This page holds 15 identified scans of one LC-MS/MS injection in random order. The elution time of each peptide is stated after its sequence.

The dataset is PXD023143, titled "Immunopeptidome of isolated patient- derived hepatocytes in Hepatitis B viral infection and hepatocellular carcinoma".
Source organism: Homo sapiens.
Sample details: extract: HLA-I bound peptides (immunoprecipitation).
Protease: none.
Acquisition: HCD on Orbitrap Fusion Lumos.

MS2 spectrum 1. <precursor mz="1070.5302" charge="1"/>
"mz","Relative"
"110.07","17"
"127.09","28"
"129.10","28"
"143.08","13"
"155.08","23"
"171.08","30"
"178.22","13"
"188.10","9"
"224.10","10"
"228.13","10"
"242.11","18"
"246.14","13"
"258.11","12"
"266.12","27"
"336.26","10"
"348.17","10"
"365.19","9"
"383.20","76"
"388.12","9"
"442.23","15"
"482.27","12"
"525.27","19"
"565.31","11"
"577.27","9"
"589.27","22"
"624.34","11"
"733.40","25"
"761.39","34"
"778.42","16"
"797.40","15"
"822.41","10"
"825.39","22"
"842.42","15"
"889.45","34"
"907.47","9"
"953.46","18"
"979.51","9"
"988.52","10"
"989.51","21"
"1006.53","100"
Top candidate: ALQEM(+15.99)VHQV
How sure: 98%
Labelled peaks: y2 (246.14), y3 (383.20), y4 (482.27), b4 (442.23), b5 (589.27), b7 (825.39), b8 (953.46), y2-H2O (228.13), y3-H2O (365.19), y5-CH4SO (565.31), y7-CH4SO (822.41), b5-CH4SO (525.27), b6-CH4SO (624.34), b7-CH4SO (761.39), b8-CH4SO (889.45), a7 (797.40), parent-CH4SO (1006.53), immonium H (110.07)
Retention time: 40.8 min

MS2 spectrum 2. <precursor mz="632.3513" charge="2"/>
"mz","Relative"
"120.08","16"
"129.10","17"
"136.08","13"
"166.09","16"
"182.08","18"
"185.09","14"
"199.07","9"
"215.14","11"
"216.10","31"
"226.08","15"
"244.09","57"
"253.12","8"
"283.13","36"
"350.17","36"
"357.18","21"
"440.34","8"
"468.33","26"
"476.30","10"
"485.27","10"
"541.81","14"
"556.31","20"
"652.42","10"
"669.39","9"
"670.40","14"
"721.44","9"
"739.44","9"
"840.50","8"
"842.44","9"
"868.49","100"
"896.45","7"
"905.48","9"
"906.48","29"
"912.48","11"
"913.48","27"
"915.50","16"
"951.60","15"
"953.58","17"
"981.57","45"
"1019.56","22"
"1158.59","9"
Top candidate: RVIVPSSEITY
How sure: 99%
Labelled peaks: y1 (182.08), y2 (283.13), b4 (468.33), b6 (652.42), b7 (739.44), b8 (868.49), b9 (981.57), b10++ (541.81), b7-H2O (721.44), a4 (440.34), a8 (840.50), a9 (953.58), immonium Y (136.08)
Probable second peptide in the scan: NEINEKIAPSF, charge 2, m/z 631.32; its peaks: y1 (166.09), b2 (244.09), y2 (253.12), y3 (350.17), b3 (357.18), y8 (905.48), b8 (912.48)
Retention time: 62.5 min

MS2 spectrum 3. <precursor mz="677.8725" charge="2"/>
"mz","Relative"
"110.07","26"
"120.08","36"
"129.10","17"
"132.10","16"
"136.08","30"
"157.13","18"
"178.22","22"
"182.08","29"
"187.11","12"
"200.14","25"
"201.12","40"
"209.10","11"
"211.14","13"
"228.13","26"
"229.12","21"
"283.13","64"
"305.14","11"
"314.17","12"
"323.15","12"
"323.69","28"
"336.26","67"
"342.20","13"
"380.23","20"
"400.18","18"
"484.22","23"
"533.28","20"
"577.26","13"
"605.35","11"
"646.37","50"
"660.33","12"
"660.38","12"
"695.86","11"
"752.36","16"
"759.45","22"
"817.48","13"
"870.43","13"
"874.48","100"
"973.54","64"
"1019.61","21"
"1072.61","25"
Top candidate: HANPLLIDVVTY
How sure: 99%
Labelled peaks: y1 (182.08), y2 (283.13), b2 (209.10), b3 (323.15), b5 (533.28), b6 (646.37), b6++ (323.69), b7 (759.45), b7++ (380.23), b8 (874.48), b9 (973.54), b10 (1072.61), b3-H2O (305.14), int(VT) (201.12), int(PL) (211.14), int(ID) (229.12), int(DVV) (314.17), int(LID) (342.20), immonium H (110.07), immonium Y (136.08)
Retention time: 85.4 min

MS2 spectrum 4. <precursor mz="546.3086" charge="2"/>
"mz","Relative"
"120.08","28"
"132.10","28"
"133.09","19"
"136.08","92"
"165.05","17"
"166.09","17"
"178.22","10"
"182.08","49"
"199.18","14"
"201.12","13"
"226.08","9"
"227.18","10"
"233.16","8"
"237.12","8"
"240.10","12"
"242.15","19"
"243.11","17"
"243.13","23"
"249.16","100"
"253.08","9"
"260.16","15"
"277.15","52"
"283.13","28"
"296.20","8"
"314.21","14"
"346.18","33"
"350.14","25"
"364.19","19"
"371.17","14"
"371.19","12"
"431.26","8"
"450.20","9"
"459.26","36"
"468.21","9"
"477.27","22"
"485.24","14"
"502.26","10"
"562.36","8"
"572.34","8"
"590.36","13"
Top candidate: YLSLLNQQL
How sure: 99%
Labelled peaks: y1 (132.10), y2 (260.16), y4 (502.26), b2 (277.15), b3 (364.19), b4 (477.27), b5 (590.36), y2-H2O (242.15), y2-NH3 (243.13), y3-NH3 (371.19), y4-NH3 (485.24), b3-H2O (346.18), b4-H2O (459.26), b5-H2O (572.34), a2 (249.16), a5 (562.36), int(LL-CO) (199.18), int(LS) (201.12), int(LL) (227.18), int(NQ) (243.11), int(LSL-H2O) (296.20), int(LSL) (314.21), int(NQQ) (371.17), immonium Y (136.08)
Retention time: 88.1 min

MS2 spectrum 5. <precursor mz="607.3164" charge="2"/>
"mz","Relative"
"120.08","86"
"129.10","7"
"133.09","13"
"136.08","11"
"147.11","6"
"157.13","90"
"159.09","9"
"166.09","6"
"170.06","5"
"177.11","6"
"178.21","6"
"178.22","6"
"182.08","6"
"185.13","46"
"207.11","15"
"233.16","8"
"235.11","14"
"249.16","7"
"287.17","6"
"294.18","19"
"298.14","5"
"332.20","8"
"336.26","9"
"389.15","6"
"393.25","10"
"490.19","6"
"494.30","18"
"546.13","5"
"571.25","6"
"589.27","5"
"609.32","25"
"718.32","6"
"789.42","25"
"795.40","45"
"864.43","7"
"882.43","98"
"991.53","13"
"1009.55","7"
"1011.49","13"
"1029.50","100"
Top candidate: ALFSWDTVFK
How sure: 99%
Labelled peaks: y1 (147.11), y2 (294.18), y3 (393.25), y4 (494.30), y5 (609.32), y6 (795.40), y7 (882.43), y8 (1029.50), b2 (185.13), b3 (332.20), y1-H2O (129.10), y7-H2O (864.43), y8-H2O (1011.49), a2 (157.13), int(FS-CO) (207.11), int(FS) (235.11), int(SWD) (389.15), int(SWDT) (490.19), immonium F (120.08), immonium W (159.09)
Retention time: 93.5 min

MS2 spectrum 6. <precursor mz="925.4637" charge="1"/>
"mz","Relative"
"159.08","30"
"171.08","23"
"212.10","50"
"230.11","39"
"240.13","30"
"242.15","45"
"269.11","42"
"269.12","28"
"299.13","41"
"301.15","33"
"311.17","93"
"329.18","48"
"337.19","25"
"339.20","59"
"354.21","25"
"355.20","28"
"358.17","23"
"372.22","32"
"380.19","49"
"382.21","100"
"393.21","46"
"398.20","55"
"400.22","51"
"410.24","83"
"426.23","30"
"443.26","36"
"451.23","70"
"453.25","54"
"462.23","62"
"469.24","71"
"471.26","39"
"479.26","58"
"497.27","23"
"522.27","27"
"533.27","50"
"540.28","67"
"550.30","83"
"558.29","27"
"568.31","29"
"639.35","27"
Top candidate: GLASAASVSY
How sure: 99%
Labelled peaks: y2 (269.11), b3 (242.15), b4 (329.18), b5 (400.22), b6 (471.26), b7 (558.29), b5-H2O (382.21), b6-H2O (453.25), b7-H2O (540.28), b8-H2O (639.35), a5 (372.22), a6 (443.26), int(ASA-H2O) (212.10), int(ASA) (230.11), int(ASAA) (301.15)
Retention time: 58.1 min

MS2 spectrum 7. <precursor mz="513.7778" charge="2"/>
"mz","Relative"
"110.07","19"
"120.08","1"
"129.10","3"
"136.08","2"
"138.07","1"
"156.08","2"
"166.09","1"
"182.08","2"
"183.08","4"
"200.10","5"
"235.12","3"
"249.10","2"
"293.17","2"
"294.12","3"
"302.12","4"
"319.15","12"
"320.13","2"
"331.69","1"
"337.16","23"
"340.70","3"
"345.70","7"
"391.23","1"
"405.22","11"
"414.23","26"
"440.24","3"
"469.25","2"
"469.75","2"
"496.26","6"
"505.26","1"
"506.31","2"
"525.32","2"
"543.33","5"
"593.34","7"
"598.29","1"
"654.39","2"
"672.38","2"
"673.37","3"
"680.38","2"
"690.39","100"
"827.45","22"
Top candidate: AQHPSALRF
How sure: 99%
Labelled peaks: y1 (166.09), y4 (506.31), y5 (593.34), y6 (690.39), y6++ (345.70), y7 (827.45), y7++ (414.23), b2 (200.10), b3 (337.16), y6-H2O (672.38), y6-NH3 (673.37), y7-H2O++ (405.22), y8-H2O++ (469.25), y8-NH3++ (469.75), b2-NH3 (183.08), b3-H2O (319.15), b3-NH3 (320.13), parent-NH3++ (505.26), int(HP) (235.12), int(PSALR) (525.32), immonium H (110.07), immonium F (120.08)
Retention time: 46.9 min

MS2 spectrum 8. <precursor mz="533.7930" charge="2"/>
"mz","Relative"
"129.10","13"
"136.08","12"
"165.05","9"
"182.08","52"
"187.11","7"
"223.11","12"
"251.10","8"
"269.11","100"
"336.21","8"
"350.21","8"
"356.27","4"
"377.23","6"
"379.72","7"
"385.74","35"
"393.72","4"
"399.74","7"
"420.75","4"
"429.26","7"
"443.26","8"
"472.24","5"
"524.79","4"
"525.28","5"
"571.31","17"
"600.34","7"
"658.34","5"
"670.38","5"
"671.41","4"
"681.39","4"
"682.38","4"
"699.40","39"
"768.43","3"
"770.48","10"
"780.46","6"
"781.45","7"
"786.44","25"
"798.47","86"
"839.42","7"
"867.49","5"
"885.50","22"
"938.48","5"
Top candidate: KVKEDVVSY
How sure: 99%
Labelled peaks: y1 (182.08), y2 (269.11), y7 (839.42), y8 (938.48), b3 (356.27), b5 (600.34), b6 (699.40), b6++ (350.21), b7 (798.47), b7++ (399.74), b8 (885.50), b8++ (443.26), y2-H2O (251.10), b6-H2O (681.39), b6-NH3 (682.38), b7-H2O (780.46), b7-NH3 (781.45), b8-H2O (867.49), a7 (770.48), parent-H2O++ (524.79), parent-NH3++ (525.28), int(VS) (187.11), int(VKED) (472.24), immonium Y (136.08)
Retention time: 38.7 min

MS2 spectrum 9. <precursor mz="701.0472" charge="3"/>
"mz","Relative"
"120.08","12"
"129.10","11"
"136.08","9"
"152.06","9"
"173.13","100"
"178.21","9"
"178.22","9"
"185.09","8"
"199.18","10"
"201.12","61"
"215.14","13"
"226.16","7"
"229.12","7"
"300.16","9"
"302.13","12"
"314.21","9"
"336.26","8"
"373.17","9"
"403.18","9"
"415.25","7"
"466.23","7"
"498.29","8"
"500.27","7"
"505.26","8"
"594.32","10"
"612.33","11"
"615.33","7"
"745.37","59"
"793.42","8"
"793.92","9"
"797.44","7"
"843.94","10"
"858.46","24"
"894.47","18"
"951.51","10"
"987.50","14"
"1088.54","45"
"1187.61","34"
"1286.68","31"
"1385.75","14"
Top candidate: SLLTTAEVVVTEIPKEEKD
How sure: 99%
Labelled peaks: y6 (745.37), y7 (858.46), y8 (987.50), y9 (1088.54), y10 (1187.61), y11 (1286.68), y12 (1385.75), y14++ (793.42), y15++ (843.94), y16++ (894.47), b2 (201.12), b3 (314.21), b4 (415.25), y3-H2O (373.17), b5-H2O (498.29), b8-H2O (797.44), a2 (173.13), int(LT) (215.14), int(PK) (226.16), int(EV) (229.12), int(AEV) (300.16), int(TAE) (302.13), int(TTAE) (403.18), int(PKEEK) (612.33), y14++ isotope (793.92)
Retention time: 88.2 min

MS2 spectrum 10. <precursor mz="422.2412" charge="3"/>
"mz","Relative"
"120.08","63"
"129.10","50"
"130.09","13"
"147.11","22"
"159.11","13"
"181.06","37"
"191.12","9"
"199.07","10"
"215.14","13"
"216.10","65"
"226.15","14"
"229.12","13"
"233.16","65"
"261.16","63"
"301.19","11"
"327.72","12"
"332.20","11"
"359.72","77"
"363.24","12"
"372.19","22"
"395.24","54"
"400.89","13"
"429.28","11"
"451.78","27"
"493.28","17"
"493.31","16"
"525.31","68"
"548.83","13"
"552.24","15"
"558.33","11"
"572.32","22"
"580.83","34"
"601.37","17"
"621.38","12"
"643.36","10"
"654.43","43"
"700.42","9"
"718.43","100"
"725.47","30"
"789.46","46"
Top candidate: SQFLAPKAM(+15.99)KK
How sure: 99%
Labelled peaks: y1 (147.11), y4 (493.28), y5 (621.38), y6 (718.43), y6++ (359.72), y7 (789.46), y7++ (395.24), y8++ (451.78), y9++ (525.31), b2 (216.10), y1-H2O (129.10), y1-NH3 (130.09), y4-CH4SO (429.28), y6-CH4SO (654.43), y6-CH4SO++ (327.72), y7-CH4SO (725.47), y7-CH4SO++ (363.24), y9-CH4SO++ (493.31), y10-NH3++ (580.83), b2-NH3 (199.07), int(PK) (226.15), int(FL-CO) (233.16), int(FL) (261.16), int(FLA) (332.20), int(PKAM(+15.99)K) (572.32), immonium F (120.08)
Retention time: 29.4 min

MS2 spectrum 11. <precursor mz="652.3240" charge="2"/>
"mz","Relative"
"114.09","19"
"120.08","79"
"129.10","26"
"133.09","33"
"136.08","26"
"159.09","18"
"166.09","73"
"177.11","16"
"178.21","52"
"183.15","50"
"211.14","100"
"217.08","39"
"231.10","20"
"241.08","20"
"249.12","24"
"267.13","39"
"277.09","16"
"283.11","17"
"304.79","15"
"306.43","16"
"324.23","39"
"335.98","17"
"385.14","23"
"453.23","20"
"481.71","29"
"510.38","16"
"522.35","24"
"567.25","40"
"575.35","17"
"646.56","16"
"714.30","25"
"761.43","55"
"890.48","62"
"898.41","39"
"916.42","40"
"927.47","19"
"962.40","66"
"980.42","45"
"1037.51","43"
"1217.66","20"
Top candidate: LPLPPGWEM(+15.99)TF
How sure: 99%
Labelled peaks: y1 (166.09), y2 (267.13), y8 (980.42), b2 (211.14), b3 (324.23), b6 (575.35), b7 (761.43), b8 (890.48), b9 (1037.51), y2-H2O (249.12), y8-CH4SO (916.42), y8-H2O (962.40), a2 (183.15), int(EM(+15.99)) (277.09), int(PPGWE) (567.25), int(PPGWEM(+15.99)) (714.30), immonium F (120.08), immonium W (159.09)
Retention time: 97.2 min

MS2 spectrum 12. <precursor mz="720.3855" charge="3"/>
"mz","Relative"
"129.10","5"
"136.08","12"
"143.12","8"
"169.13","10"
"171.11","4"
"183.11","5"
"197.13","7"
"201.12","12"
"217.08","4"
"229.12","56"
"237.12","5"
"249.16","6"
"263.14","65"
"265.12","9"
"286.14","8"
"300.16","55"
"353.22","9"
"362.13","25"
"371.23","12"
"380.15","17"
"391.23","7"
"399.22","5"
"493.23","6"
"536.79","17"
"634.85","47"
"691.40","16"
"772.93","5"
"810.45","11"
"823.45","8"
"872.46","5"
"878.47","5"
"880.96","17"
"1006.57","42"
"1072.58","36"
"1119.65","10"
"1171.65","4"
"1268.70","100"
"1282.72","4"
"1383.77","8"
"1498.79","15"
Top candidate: LDAVDTYIPVPARDLEKPF
How sure: 99%
Labelled peaks: y2 (263.14), y3 (391.23), y9 (1072.58), y9++ (536.79), y10 (1171.65), y11 (1268.70), y11++ (634.85), y12++ (691.40), y13++ (772.93), y14++ (823.45), y15++ (880.96), b2 (229.12), b3 (300.16), b4 (399.22), y15-NH3++ (872.46), a2 (201.12), a4 (371.23), int(AV-CO) (143.12), int(PV-CO) (169.13), int(AV) (171.11), int(PV) (197.13), int(DT) (217.08), int(TY-CO) (237.12), int(TY) (265.12), int(DAV) (286.14), int(DTY-H2O) (362.13), int(DTY) (380.15), int(DTYI) (493.23), immonium Y (136.08)
Retention time: 84.8 min

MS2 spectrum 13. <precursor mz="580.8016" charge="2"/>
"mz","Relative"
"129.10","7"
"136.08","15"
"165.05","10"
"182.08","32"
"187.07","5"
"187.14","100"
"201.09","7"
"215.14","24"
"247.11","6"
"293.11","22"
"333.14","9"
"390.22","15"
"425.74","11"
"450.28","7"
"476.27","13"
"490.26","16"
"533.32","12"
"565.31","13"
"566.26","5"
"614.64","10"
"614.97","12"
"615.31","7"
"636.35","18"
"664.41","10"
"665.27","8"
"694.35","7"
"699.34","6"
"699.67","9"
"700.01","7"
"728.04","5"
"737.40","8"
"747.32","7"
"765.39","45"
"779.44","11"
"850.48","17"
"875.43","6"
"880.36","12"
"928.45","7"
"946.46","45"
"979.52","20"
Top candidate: TIAKHIDAEY
How sure: 99%
Labelled peaks: y1 (182.08), y7 (875.43), y8 (946.46), b2 (215.14), b6 (664.41), b7 (779.44), b7++ (390.22), b8 (850.48), b8++ (425.74), b9 (979.52), b9++ (490.26), y2-H2O (293.11), y8-H2O (928.45), b5-H2O (533.32), a2 (187.14), int(DA) (187.07), int(AE) (201.09), int(IAKH) (450.28), immonium Y (136.08)
Retention time: 39.9 min

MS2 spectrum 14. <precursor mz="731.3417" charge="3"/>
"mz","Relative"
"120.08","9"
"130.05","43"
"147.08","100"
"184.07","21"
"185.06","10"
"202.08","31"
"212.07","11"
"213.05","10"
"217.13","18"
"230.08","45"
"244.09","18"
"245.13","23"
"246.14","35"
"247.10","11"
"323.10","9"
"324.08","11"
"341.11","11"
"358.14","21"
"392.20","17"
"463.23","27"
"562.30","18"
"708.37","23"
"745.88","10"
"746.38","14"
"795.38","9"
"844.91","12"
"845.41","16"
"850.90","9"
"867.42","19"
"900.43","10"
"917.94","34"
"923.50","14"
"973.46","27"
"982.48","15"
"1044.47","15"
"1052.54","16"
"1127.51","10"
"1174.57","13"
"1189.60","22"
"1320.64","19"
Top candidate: NDQTNEGIMHESKPFFAVQ
How sure: 99%
Labelled peaks: y1 (147.08), y2 (246.14), y6 (708.37), y8 (923.50), y9 (1052.54), y10 (1189.60), y11 (1320.64), y13++ (745.88), y15++ (867.42), y16++ (917.94), b2 (230.08), b3 (358.14), y1-NH3 (130.05), y17-NH3++ (973.46), b2-H2O (212.07), b2-NH3 (213.05), b3-NH3 (341.11), a2 (202.08), int(PF-CO) (217.13), int(DQ) (244.09), int(PF) (245.13), int(PFF) (392.20), int(PFFA) (463.23), int(PFFAV) (562.30), immonium F (120.08), y13++ isotope (746.38)
Retention time: 68.7 min

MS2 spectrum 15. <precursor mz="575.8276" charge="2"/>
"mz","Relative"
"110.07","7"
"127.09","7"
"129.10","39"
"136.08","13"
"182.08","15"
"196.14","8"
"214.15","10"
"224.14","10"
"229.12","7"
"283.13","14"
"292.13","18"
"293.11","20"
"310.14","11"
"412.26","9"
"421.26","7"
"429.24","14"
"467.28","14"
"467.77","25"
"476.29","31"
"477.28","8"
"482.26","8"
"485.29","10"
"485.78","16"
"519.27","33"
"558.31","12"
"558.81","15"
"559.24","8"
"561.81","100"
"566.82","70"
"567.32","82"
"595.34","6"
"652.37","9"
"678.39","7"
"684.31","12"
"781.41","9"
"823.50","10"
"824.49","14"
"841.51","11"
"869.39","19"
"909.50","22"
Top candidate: QLKELTKQY
How sure: 99%
Labelled peaks: y1 (182.08), y2 (310.14), y5 (652.37), y6 (781.41), y7 (909.50), b7 (841.51), b7++ (421.26), b8++ (485.29), y2-H2O (292.13), y2-NH3 (293.11), b2-H2O (224.14), b4-NH3 (482.26), b5-NH3 (595.34), b7-H2O (823.50), b7-NH3 (824.49), b7-H2O++ (412.26), b8-H2O++ (476.29), a2 (214.15), parent-H2O++ (566.82), parent-NH3++ (567.32), immonium Y (136.08)
Retention time: 39.5 min